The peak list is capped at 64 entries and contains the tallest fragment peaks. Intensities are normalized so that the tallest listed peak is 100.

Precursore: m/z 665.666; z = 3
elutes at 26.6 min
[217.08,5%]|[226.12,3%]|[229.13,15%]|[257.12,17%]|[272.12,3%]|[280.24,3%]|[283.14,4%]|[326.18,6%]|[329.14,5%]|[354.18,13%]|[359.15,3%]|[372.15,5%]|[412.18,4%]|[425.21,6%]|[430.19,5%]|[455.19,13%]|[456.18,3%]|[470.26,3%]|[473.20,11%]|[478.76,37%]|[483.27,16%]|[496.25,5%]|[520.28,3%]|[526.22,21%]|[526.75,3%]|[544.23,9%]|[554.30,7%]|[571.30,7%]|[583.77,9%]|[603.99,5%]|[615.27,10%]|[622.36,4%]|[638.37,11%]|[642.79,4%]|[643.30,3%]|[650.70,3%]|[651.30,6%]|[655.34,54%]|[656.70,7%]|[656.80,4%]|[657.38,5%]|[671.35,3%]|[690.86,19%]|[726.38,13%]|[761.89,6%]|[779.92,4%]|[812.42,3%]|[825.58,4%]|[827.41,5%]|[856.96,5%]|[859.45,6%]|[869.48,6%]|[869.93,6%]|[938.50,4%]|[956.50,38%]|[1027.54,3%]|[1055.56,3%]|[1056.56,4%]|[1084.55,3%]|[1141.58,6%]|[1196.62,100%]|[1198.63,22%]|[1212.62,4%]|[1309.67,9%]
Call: [Carbamyl]-GGVDTAAAPAGGAPPAHAPGPGR - confident, 99%
Modified residues: carbamylation on the N-terminus
Molecular formula: C84H131N29O28
Calculated monoisotopic mass: 1993.9718 Da
Cleavages seen: 14 of 22
Protein's organism: Homo sapiens
Annotated peaks: 217.08 int DT, 226.12 int PAG, 229.13 a3, 257.12 b3, 272.12 int GVD, 283.14 int PAGG, 354.18 int PAGGA, 359.15 int DTAA, 372.15 b4, 455.19 b5-H2O, 473.20 b5, 478.76 y10++, 483.27 y5, 526.22 b6-H2O, 544.23 b6, 554.30 y6, 571.30 y13++, 615.27 b7, 655.34 y15++, 690.86 y16++, 726.38 y17++, 761.89 y18++, 812.42 y19++, 859.45 y9, 869.93 y20++, 956.50 y10, 1027.54 y11, 1084.55 y12, 1141.58 y13, 1212.62 y14, 1309.67 y15

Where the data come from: The biological material was derived from Homo sapiens. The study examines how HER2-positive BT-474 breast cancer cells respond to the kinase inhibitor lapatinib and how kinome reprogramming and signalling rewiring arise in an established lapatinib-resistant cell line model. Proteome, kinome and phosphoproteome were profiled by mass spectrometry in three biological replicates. The sample: strain: BT-474; material: cultured breast cancer cells; extract: full proteome, hydrophilic strong anion exchange fractionation; fraction: 3. Proteolytic enzyme: trypsin. The experiment used HCD for fragmentation.